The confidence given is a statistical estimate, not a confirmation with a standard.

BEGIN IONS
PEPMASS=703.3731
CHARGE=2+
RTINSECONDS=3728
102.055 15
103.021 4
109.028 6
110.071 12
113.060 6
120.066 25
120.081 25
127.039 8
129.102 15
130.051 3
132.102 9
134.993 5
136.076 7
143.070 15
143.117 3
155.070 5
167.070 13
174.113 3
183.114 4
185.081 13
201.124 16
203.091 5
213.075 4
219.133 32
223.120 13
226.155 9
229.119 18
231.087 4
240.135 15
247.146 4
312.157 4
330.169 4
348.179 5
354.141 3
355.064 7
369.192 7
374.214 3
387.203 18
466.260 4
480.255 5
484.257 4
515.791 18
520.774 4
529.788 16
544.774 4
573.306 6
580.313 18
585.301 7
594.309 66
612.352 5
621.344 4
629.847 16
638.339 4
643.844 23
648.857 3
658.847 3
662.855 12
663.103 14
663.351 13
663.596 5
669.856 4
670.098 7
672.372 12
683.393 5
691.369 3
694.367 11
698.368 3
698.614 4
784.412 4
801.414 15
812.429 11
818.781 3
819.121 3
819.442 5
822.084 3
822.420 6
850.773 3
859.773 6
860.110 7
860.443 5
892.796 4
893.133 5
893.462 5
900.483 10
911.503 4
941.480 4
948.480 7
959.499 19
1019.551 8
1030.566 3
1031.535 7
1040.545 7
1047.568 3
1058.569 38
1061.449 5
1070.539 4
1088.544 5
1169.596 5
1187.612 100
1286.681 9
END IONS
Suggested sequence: [-17.0265]-QKFPKAEFVEVT (99%)
Elemental formula: C67H100N14O19; Calculated mass: 1404.7289 Da; Precursor mass error: +1.9 ppm; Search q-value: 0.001; From protein: Albumin (ALB, P02769); Position in protein: 244-255; Taxon: Bos taurus; Measured neutral mass: 1404.732 Da
Marked peaks:
mz,ion
120.066,y1
219.133,y2
348.179,y3
594.309,y5
1019.551,y9
240.135,b2
387.203,b3
484.257,b4
612.352,b5
683.393,b6
812.429,b7
959.499,b8
480.255,b8^2+
1058.569,b9
529.788,b9^2+
1187.612,b10
1286.681,b11
643.844,b11^2+
102.055,y1-18
201.124,y2-18
330.169,y3-18
369.192,b3-18
1169.596,b10-18
585.301,b10-18^2+
694.367,precursor-18^2+
226.155,internal PK
229.119,internal VE
247.146,internal FV
573.306,internal PKAEF
672.372,internal PKAEFV
120.081,F immonium

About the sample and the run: The sample was obtained from Homo sapiens. Sample conditions: genotype: CPE knockout. Measurement was carried out with no protease digestion. Measurements were performed with Orbitrap Exploris 480 as the instrument.